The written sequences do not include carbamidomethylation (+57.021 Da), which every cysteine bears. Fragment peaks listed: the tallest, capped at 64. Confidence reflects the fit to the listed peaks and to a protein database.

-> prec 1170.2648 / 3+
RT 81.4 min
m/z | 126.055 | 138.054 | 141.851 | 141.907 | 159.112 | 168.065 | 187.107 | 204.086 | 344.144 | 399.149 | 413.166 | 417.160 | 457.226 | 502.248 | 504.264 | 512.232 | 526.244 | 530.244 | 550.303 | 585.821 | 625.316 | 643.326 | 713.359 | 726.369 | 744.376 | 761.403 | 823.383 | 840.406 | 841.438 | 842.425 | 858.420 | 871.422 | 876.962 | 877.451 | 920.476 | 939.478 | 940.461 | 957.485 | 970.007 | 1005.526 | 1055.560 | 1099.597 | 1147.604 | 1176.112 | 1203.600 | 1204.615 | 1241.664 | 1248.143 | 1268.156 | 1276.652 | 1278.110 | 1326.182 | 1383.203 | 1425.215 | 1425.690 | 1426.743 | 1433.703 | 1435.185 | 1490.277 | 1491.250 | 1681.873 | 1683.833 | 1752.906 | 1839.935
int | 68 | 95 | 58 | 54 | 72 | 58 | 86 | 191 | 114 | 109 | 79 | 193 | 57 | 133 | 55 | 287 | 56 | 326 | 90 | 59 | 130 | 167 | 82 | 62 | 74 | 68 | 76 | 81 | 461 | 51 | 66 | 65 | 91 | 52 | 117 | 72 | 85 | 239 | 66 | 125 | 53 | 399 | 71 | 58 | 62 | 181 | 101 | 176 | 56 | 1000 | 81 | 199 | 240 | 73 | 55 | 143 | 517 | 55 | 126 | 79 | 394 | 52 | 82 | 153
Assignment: SVDDLITNVGSGGGGAVAVSAPSAGGAAAPAAVEKVEEK
Assignment confidence: 99%
Modifications: none; Molecular formula: C148H246N42O56; Calculated monoisotopic mass: 3507.7693 Da; Precursor mass error: +0.9 ppm; Matched intensity: 78%
Explained peaks:
y4 504.264
y6 761.403
y10 1099.597
y10^2 550.303
y11^2 585.821
y12 1241.664
y15 1426.743
y18 1681.873
y18^2 841.438
y19 1752.906
y19^2 876.962
y20 1839.935
y20^2 920.476
y21^2 970.007
y22^2 1005.526
y26^2 1147.604
y27^2 1176.112
y28^2 1204.615
y29^2 1248.143
y30^2 1276.652
y31^2 1326.182
y32^2 1383.203
y34^2 1490.277
b2 187.107
b4 417.160
b5 530.244
b6 643.326
b7 744.376
b8 858.420
b9 957.485
y33-NH3^2 1425.215
b4-H2O 399.149
b5-H2O 512.232
b6-H2O 625.316
b7-H2O 726.369
b8-H2O 840.406
b9-H2O 939.478
b9-NH3 940.461
a2 159.112
a5 502.248
int DDL 344.144
int DDLI 457.226

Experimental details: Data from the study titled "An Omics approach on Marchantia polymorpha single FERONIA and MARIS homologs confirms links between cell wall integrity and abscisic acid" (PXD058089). Source species: Marchantia polymorpha. Recorded for this sample: run type: fraction series; material: thallus with rhizoids; pooled conditions: Tak-1, Tak-2, Mpfer-1, Mpmri-1; extract: strong cation exchange fractionation; fraction: SCX fraction 6. For digestion, trypsin was used. Spectra were recorded on Q Exactive Plus using HCD fragmentation.